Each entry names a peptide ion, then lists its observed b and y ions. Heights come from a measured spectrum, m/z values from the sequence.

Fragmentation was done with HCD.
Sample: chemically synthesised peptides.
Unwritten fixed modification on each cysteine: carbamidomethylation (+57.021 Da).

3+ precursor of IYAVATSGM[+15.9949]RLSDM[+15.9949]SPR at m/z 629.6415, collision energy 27
{"mz": 277.155, "i": 36} b2
{"mz": 348.192, "i": 26} b3
{"mz": 447.260, "i": 3} b4
{"mz": 506.239, "i": 8} y4
{"mz": 518.297, "i": 1} b5
{"mz": 591.274, "i": 4} y10^2
{"mz": 634.790, "i": 6} y11^2
{"mz": 685.314, "i": 21} y12^2
{"mz": 706.377, "i": 1} b7
{"mz": 720.832, "i": 53} y13^2
{"mz": 770.366, "i": 34} y14^2
{"mz": 805.885, "i": 100} y15^2
{"mz": 887.417, "i": 20} y16^2

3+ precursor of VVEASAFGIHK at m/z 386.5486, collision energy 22
{"mz": 147.113, "i": 11} y1
{"mz": 199.144, "i": 51} b2
{"mz": 284.172, "i": 19} y2
{"mz": 301.176, "i": 11} y5^2
{"mz": 328.187, "i": 4} b3
{"mz": 336.695, "i": 8} y6^2
{"mz": 380.211, "i": 23} y7^2
{"mz": 397.256, "i": 4} y3
{"mz": 415.730, "i": 32} y8^2
{"mz": 454.277, "i": 49} y4
{"mz": 480.251, "i": 100} y9^2
{"mz": 486.256, "i": 2} b5
{"mz": 529.785, "i": 74} y10^2
{"mz": 557.293, "i": 2} b6
{"mz": 601.346, "i": 40} y5
{"mz": 672.383, "i": 17} y6
{"mz": 759.415, "i": 40} y7
{"mz": 830.452, "i": 32} y8
{"mz": 959.495, "i": 4} y9

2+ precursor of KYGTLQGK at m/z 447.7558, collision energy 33
{"mz": 147.113, "i": 62} y1
{"mz": 204.134, "i": 44} y2
{"mz": 292.166, "i": 6} b2
{"mz": 332.193, "i": 31} y3
{"mz": 445.277, "i": 19} y4
{"mz": 546.325, "i": 16} y5
{"mz": 603.346, "i": 97} y6
{"mz": 748.399, "i": 16} b7
{"mz": 766.409, "i": 100} y7

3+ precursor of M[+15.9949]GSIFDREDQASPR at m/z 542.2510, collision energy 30
{"mz": 175.119, "i": 3} y1
{"mz": 205.064, "i": 23} b2
{"mz": 272.172, "i": 4} y2
{"mz": 292.096, "i": 6} b3
{"mz": 359.204, "i": 5} y3
{"mz": 430.241, "i": 9} y4
{"mz": 479.739, "i": 18} y8^2
{"mz": 534.227, "i": 1} b9^2
{"mz": 537.252, "i": 24} y9^2
{"mz": 558.299, "i": 17} y5
{"mz": 610.786, "i": 100} y10^2
{"mz": 667.328, "i": 63} y11^2
{"mz": 673.326, "i": 4} y6
{"mz": 710.844, "i": 48} y12^2
{"mz": 739.355, "i": 58} y13^2
{"mz": 802.369, "i": 2} y7

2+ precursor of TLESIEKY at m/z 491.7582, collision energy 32
{"mz": 182.081, "i": 38} y1
{"mz": 215.139, "i": 97} b2
{"mz": 310.176, "i": 82} y2
{"mz": 344.182, "i": 7} b3
{"mz": 431.214, "i": 12} b4
{"mz": 439.219, "i": 35} y3
{"mz": 552.303, "i": 12} y4
{"mz": 639.335, "i": 49} y5
{"mz": 768.377, "i": 100} y6
{"mz": 881.461, "i": 9} y7

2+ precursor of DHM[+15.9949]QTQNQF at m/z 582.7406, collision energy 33
{"mz": 166.086, "i": 63} y1
{"mz": 253.093, "i": 84} b2
{"mz": 294.145, "i": 26} y2
{"mz": 315.121, "i": 13} b5^2
{"mz": 400.129, "i": 58} b3
{"mz": 436.172, "i": 21} b7^2
{"mz": 500.201, "i": 51} b8^2
{"mz": 528.187, "i": 96} b4
{"mz": 629.235, "i": 70} b5
{"mz": 757.293, "i": 100} b6
{"mz": 871.336, "i": 51} b7
{"mz": 999.395, "i": 13} b8

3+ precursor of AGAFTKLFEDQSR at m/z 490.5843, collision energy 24
{"mz": 129.066, "i": 26} b2
{"mz": 200.103, "i": 15} b3
{"mz": 253.122, "i": 2} y4^2
{"mz": 262.151, "i": 4} y2
{"mz": 347.171, "i": 2} b4
{"mz": 390.210, "i": 10} y3
{"mz": 505.237, "i": 18} y4
{"mz": 511.767, "i": 15} y8^2
{"mz": 562.291, "i": 64} y9^2
{"mz": 576.314, "i": 2} b6
{"mz": 634.279, "i": 22} y5
{"mz": 635.825, "i": 100} y10^2
{"mz": 671.344, "i": 71} y11^2
{"mz": 689.398, "i": 8} b7
{"mz": 699.854, "i": 99} y12^2
{"mz": 781.348, "i": 22} y6
{"mz": 836.466, "i": 2} b8
{"mz": 894.432, "i": 19} y7
{"mz": 1022.527, "i": 3} y8

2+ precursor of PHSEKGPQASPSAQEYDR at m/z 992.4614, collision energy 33
{"mz": 175.119, "i": 27} y1
{"mz": 235.119, "i": 76} b2
{"mz": 322.151, "i": 8} b3
{"mz": 451.194, "i": 19} b4
{"mz": 453.209, "i": 8} y3
{"mz": 579.289, "i": 27} b5
{"mz": 582.252, "i": 5} y4
{"mz": 636.310, "i": 16} b6
{"mz": 674.810, "i": 3} y12^2
{"mz": 710.310, "i": 5} y5
{"mz": 767.368, "i": 16} y14^2
{"mz": 781.348, "i": 3} y6
{"mz": 831.890, "i": 5} y15^2
{"mz": 861.421, "i": 8} b8
{"mz": 868.380, "i": 5} y7
{"mz": 875.406, "i": 35} y16^2
{"mz": 932.458, "i": 11} b9
{"mz": 943.935, "i": 35} y17^2
{"mz": 965.432, "i": 41} y8
{"mz": 1019.490, "i": 14} b10
{"mz": 1052.464, "i": 32} y9
{"mz": 1123.501, "i": 19} y10
{"mz": 1251.560, "i": 3} y11
{"mz": 1348.613, "i": 51} y12
{"mz": 1405.634, "i": 100} y13
{"mz": 1533.729, "i": 24} y14
{"mz": 1662.772, "i": 11} y15
{"mz": 1749.804, "i": 19} y16
{"mz": 1809.804, "i": 8} b17

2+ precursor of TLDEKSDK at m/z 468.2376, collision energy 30
{"mz": 147.113, "i": 13} y1
{"mz": 215.139, "i": 22} b2
{"mz": 262.140, "i": 3} y2
{"mz": 330.166, "i": 5} b3
{"mz": 349.172, "i": 13} y3
{"mz": 361.172, "i": 6} y6^2
{"mz": 417.714, "i": 17} y7^2
{"mz": 477.267, "i": 10} y4
{"mz": 606.309, "i": 17} y5
{"mz": 721.336, "i": 100} y6
{"mz": 789.362, "i": 4} b7
{"mz": 834.420, "i": 9} y7

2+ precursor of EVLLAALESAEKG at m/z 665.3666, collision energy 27
{"mz": 204.134, "i": 11} y2
{"mz": 229.118, "i": 57} b2
{"mz": 333.177, "i": 5} y3
{"mz": 342.202, "i": 56} b3
{"mz": 404.214, "i": 6} y4
{"mz": 455.286, "i": 15} b4
{"mz": 491.246, "i": 18} y5
{"mz": 494.769, "i": 4} y10^2
{"mz": 526.324, "i": 11} b5
{"mz": 551.311, "i": 7} y11^2
{"mz": 597.361, "i": 10} b6
{"mz": 620.289, "i": 22} y6
{"mz": 710.445, "i": 4} b7
{"mz": 733.373, "i": 31} y7
{"mz": 804.410, "i": 67} y8
{"mz": 839.487, "i": 3} b8
{"mz": 875.447, "i": 100} y9
{"mz": 988.531, "i": 45} y10
{"mz": 1101.615, "i": 35} y11
{"mz": 1126.599, "i": 1} b11

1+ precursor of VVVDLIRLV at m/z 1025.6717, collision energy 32
{"mz": 199.144, "i": 8} b2
{"mz": 298.213, "i": 3} b3
{"mz": 387.271, "i": 5} y3
{"mz": 413.239, "i": 17} b4
{"mz": 500.355, "i": 5} y4
{"mz": 526.324, "i": 26} b5
{"mz": 613.440, "i": 100} y5
{"mz": 639.408, "i": 8} b6
{"mz": 728.466, "i": 4} y6
{"mz": 795.509, "i": 34} b7
{"mz": 827.535, "i": 2} y7
{"mz": 908.593, "i": 12} b8
{"mz": 926.603, "i": 39} y8

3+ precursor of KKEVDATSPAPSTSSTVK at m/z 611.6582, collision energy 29
{"mz": 129.102, "i": 8} b2^2
{"mz": 147.113, "i": 4} y1
{"mz": 257.197, "i": 2} b2
{"mz": 386.714, "i": 3} b7^2
{"mz": 403.716, "i": 88} y8^2
{"mz": 430.230, "i": 8} b8^2
{"mz": 434.261, "i": 1} y4
{"mz": 439.235, "i": 4} y9^2
{"mz": 478.756, "i": 9} b9^2
{"mz": 485.308, "i": 2} b4
{"mz": 487.761, "i": 26} y10^2
{"mz": 514.275, "i": 15} b10^2
{"mz": 521.293, "i": 4} y5
{"mz": 531.277, "i": 7} y11^2
{"mz": 562.801, "i": 2} b11^2
{"mz": 600.335, "i": 5} b5
{"mz": 622.341, "i": 8} y6
{"mz": 671.372, "i": 4} b6
{"mz": 709.373, "i": 15} y7
{"mz": 772.420, "i": 8} b7
{"mz": 806.425, "i": 100} y8
{"mz": 859.452, "i": 28} b8
{"mz": 877.463, "i": 11} y9
{"mz": 956.505, "i": 1} b9
{"mz": 974.515, "i": 22} y10
{"mz": 1027.542, "i": 18} b10
{"mz": 1061.547, "i": 2} y11